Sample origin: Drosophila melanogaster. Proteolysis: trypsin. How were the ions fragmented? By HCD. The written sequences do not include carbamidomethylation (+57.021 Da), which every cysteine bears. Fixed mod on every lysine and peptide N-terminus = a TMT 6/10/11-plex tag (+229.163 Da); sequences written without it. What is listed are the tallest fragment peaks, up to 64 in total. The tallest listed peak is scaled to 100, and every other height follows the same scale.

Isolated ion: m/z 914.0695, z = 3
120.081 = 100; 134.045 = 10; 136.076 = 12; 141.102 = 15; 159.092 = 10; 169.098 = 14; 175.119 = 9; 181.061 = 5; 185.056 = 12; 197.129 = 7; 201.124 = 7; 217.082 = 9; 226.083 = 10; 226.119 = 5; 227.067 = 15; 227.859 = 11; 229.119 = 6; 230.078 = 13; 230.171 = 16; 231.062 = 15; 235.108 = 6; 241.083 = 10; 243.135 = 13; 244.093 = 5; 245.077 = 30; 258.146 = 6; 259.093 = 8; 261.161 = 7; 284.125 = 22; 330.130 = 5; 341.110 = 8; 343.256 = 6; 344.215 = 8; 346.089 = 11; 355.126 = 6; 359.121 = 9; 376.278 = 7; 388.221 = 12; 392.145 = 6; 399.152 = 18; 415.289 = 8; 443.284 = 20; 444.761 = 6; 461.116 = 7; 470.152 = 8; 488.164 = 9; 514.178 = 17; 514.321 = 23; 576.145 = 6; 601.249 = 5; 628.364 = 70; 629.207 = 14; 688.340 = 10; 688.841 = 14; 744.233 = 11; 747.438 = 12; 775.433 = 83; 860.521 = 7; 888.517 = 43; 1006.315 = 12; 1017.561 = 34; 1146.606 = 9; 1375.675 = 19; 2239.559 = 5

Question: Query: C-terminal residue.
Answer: Aspartate, D.

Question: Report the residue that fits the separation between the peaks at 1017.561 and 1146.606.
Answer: Gap: 129.045 | Match: glutamate (E) | Residue mass: 129.043

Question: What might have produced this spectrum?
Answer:
  NVANFLEENDLFVPADDDDDED | near certain, 99%

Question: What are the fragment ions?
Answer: 120.081 = F immonium | 134.045 = y1+ | 141.102 = int. PA-CO | 169.098 = int. PA | 197.129 = int. VP | 201.124 = int. DL-CO | 226.083 = int. EN-H2O | 229.119 = int. DL | 230.078 = int. ND | 230.171 = whole tag | 231.062 = int. DD | 241.083 = int. EE-H2O | 243.135 = int. LE | 244.093 = int. EN | 245.077 = y2-H2O+ | 259.093 = int. EE | 261.161 = int. FL | 284.125 = int. PAD | 341.110 = int. END-H2O | 344.215 = b1+ | 346.089 = int. DDD | 359.121 = int. END | 399.152 = int. PADD | 415.289 = a2+ | 443.284 = b2+ | 461.116 = int. DDDD | 488.164 = int. EEND | 514.178 = int. PADDD | 514.321 = b3+ | 628.364 = b4+ | 629.207 = int. PADDDD | 747.438 = a5+ | 775.433 = b5+ | 860.521 = a6+ | 888.517 = b6+ | 1006.315 = y9+ | 1017.561 = b7+ | 1146.606 = b8+ | 1375.675 = b10+

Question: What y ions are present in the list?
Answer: y1 and y9.

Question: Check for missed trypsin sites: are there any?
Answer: Zero missed sites.

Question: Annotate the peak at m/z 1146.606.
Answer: m/z 1146.606 is labelled b8+, which refers to the first 8 residues (NVANFLEE), charge 1+.

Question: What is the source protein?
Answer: Essential MCU regulator, mitochondrial (EMRE, Q7JX57), residues 76 to 97.